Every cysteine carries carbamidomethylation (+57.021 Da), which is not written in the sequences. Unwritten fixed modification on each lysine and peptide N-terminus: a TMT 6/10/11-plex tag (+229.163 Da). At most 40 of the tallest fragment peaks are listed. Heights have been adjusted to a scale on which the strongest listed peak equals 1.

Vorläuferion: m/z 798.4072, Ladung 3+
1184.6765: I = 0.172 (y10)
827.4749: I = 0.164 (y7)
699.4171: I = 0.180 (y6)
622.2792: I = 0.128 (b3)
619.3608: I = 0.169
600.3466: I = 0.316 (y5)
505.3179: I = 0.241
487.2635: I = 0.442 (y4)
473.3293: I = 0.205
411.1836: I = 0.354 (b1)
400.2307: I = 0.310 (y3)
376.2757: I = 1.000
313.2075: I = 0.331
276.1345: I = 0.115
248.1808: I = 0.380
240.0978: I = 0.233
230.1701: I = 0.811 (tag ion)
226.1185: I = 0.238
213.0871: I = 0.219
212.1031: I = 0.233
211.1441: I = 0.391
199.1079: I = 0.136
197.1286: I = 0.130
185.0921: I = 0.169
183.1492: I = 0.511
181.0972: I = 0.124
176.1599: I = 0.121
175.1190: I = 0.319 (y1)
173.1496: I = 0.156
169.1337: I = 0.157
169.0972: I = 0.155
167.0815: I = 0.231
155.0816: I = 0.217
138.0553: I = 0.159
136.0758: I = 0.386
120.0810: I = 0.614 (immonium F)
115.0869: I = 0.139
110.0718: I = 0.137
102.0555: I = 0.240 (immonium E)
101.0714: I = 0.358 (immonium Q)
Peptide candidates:
1. T(ph)PNTEQQTPLFQVISPQR | secure
Mods: phosphorylation on T1
Chemical formula: C99[13C]4H167N27[15N]O35P
Calculated monoisotopic mass: 2392.1991 Da
Precursor error: +0.3 ppm
Precursor neutral mass: 2392.200 Da

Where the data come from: Organism(s): Homo sapiens. Recorded for this sample: strain: MCF-7; material: cells; mixed conditions: estrogen; estrogen plus rapamycin. Acquisition was done on Q Exactive.